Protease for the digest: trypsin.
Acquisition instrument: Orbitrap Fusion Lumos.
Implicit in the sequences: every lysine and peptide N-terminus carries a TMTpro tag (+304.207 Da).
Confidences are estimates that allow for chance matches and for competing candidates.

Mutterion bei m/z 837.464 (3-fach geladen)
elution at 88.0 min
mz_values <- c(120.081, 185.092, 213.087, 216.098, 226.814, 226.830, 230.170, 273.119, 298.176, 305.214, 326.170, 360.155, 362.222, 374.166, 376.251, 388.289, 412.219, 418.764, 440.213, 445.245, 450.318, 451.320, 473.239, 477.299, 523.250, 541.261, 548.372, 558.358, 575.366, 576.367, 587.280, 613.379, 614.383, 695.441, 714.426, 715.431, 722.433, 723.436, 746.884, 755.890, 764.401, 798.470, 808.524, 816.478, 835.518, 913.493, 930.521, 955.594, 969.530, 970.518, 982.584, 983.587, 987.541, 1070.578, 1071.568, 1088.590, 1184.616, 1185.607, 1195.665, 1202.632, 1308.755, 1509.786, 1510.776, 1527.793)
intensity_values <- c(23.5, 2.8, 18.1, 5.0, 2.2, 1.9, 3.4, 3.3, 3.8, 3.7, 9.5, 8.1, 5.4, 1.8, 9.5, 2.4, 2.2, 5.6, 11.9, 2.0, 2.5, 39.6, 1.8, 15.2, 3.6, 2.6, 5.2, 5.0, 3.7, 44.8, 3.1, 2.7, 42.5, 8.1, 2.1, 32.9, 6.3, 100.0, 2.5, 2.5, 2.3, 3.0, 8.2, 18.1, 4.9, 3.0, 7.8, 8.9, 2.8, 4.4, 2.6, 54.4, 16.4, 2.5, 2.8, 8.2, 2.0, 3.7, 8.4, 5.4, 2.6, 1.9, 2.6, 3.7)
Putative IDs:
1) ATVFIFPDLNTGNTTYK, 99%
Mods: only the fixed ones | Formula: C104[13C]14H182N22[15N]4O33 | Explained intensity: 89% | Backbone bonds with an ion: 14 of 16 | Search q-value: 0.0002 | Measured neutral mass: 2509.370 Da | Order not shown by the fragments: I5-F6, P7-D8
Peak assignments: 451.320 is y1; 614.383 is y2; 715.431 is y3; 816.478 is y4; 930.521 is y5; 987.541 is y6; 1088.590 is y7; 1202.632 is y8; 1527.793 is y11; 764.401 is y11++; 376.251 is b1; 477.299 is b2; 576.367 is b3; 723.436 is b4; 983.587 is b6; 1195.665 is b8; 1308.755 is b9; 798.470 is y4-H2O; 913.493 is y5-NH3; 969.530 is y6-H2O; 970.518 is y6-NH3; 1070.578 is y7-H2O; 1071.568 is y7-NH3; 1184.616 is y8-H2O; 1185.607 is y8-NH3; 1509.786 is y11-H2O; 1510.776 is y11-NH3; 755.890 is y11-NH3++; 558.358 is b3-H2O; 548.372 is a3; 695.441 is a4; 955.594 is a6; 185.092 is internal PD-CO; 213.087 is internal PD; 216.098 is internal NT; 273.119 is internal NTG; 326.170 is internal PDL; 360.155 is internal FPD; 374.166 is internal TGNT; 440.213 is internal PDLN; 473.239 is internal IFPD; 541.261 is internal PDLNT; 120.081 is F immonium; 305.214 is cleaved tag